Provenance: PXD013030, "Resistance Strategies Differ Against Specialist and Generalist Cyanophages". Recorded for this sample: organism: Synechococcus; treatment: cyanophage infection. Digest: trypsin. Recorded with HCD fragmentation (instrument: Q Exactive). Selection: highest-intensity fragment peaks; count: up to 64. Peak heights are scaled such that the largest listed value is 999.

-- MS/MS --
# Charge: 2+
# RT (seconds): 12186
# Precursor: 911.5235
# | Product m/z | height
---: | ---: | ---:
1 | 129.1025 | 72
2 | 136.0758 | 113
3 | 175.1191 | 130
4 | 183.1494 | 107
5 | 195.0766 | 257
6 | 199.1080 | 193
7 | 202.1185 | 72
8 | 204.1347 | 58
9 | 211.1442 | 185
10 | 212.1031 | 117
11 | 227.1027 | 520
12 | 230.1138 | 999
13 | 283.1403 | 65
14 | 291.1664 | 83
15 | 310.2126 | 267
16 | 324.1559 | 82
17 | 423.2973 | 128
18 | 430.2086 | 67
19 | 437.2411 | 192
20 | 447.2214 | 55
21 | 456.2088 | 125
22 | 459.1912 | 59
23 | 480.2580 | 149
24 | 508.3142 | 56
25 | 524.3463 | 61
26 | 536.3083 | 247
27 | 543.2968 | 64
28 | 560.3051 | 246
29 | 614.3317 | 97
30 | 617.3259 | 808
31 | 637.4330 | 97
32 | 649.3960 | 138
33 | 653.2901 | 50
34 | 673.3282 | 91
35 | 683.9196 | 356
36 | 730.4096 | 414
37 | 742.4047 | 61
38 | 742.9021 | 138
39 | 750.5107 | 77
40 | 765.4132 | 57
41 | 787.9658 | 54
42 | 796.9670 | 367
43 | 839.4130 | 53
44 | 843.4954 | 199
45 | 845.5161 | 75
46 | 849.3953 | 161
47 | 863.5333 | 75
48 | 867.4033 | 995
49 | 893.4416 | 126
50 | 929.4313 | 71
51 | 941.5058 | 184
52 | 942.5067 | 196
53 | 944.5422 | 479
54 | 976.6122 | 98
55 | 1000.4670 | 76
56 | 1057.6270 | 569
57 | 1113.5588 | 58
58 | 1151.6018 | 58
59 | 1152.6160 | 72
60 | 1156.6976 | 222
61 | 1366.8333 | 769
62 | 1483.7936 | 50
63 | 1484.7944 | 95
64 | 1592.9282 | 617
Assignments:
ion	m/z
y2	204.13
y3	291.17
y6	560.31
y7	617.33
y8	730.41
y9	843.50
y10	944.54
y11	1057.63
y12	1156.70
y14	1366.83
y14^2	683.92
y16	1592.93
y16^2	796.97
b2	230.11
b4	456.21
b7	765.41
y1-H2O	129.10
y16-H2O^2	787.97
b2-H2O	212.10
a2	202.12
int PL-CO	183.15
int PT	199.11
int PL	211.14
int PE	227.10
int PLV	310.21
int PEP	324.16
int PLVI	423.30
int PEPL	437.24
int PLVIT	524.35
int PEPLV	536.31
int PLVITL	637.43
int PEPLVI	649.40
Best candidate: TQPEPLVITLLGPTASGK - high, 99%
Modifications: none
Molecular formula: C82H140N20O26
Monoisotopic mass: 1821.0248 Da
Precursor mass error: +4.2 ppm
Intensity explained: 69%
Cleavages seen: 11 of 17
Order not fixed by the main ion series: T1-Q2, P3-E4, P5-L6, P13-A15, G17-K18